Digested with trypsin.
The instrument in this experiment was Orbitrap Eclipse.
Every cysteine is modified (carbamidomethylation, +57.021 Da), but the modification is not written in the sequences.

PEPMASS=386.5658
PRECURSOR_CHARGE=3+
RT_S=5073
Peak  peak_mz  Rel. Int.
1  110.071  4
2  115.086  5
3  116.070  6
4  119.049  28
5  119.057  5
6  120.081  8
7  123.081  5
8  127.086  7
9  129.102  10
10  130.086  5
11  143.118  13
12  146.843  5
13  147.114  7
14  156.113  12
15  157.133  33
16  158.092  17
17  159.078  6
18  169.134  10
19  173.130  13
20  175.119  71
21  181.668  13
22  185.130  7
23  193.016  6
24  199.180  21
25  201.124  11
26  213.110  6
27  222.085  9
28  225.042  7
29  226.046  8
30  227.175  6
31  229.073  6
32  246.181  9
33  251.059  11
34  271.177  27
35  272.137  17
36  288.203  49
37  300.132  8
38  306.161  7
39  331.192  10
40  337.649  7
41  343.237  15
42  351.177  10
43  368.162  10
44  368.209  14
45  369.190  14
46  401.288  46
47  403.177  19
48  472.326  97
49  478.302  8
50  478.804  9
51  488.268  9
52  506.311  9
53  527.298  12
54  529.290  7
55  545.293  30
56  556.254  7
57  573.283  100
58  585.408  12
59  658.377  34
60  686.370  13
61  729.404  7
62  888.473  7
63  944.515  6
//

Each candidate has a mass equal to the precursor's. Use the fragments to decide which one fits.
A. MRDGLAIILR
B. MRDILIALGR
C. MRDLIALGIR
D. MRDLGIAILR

D, MRDLGIAILR. Ion matches (b and y): 6 for A, 2 for B, 3 for C and 8 for D.

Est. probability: 99%
Labelled peaks: y1 = 175.119 | y2 = 288.203 | y3 = 401.288 | y4 = 472.326 | y5 = 585.408 | b3 = 403.177 | b5 = 573.283 | b6 = 686.370 | y1-NH3 = 158.092 | y2-NH3 = 271.177 | b5-NH3 = 556.254 | a6 = 658.377 | IA-CO internal = 157.133 | IA internal = 185.130 | IL-CO internal = 199.180 | IL internal = 227.175 | RD internal = 272.137